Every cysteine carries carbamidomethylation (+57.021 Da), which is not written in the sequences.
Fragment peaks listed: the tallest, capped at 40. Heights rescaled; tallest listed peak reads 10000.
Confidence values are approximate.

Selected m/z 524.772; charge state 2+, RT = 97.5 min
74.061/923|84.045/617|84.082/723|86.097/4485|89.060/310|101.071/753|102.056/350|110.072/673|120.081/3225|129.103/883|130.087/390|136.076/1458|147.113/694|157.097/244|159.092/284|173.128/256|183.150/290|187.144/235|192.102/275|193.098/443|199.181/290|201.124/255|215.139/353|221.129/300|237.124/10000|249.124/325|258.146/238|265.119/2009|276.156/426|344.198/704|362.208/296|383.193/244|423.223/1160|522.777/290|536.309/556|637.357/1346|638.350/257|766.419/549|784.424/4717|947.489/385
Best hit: TYFTLFEK
Reliability: high
Alternatives: nothing close
Chemical formula: C52H73N9O14
Share of listed intensity explained: 88%
Bond coverage: 7 of 7
From protein: Ribosome biogenesis protein MAK21 (MAK21, Q12176)
Residues: 493-500
Species: Saccharomyces cerevisiae
Order not fixed by the main ion series: none
Peak identities: 74.061 is a1; 84.045 is imm(E-18); 84.082 is imm(K-17); 86.097 is imm(L/I); 102.056 is imm(E); 120.081 is imm(F); 129.103 is y1-18; 130.087 is y1-17; 136.076 is imm(Y); 147.113 is y1; 187.144 is int(TL-28); 215.139 is int(TL); 221.129 is int(FT-28); 237.124 is a2; 249.124 is int(FT); 258.146 is y2-18; 265.119 is b2; 276.156 is y2; 344.198 is int(FTL-18); 362.208 is int(FTL); 423.223 is y3; 536.309 is y4; 637.357 is y5; 766.419 is y6-18; 784.424 is y6; 947.489 is y7

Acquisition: Sampled organism(s): Saccharomyces cerevisiae. Sample details: treatment: anti-FLAG pull-down (bait Xrn1-FLAG); extract: SDS-PAGE in-gel tryptic digest. The protease used was trypsin. Setup: Q Exactive, HCD.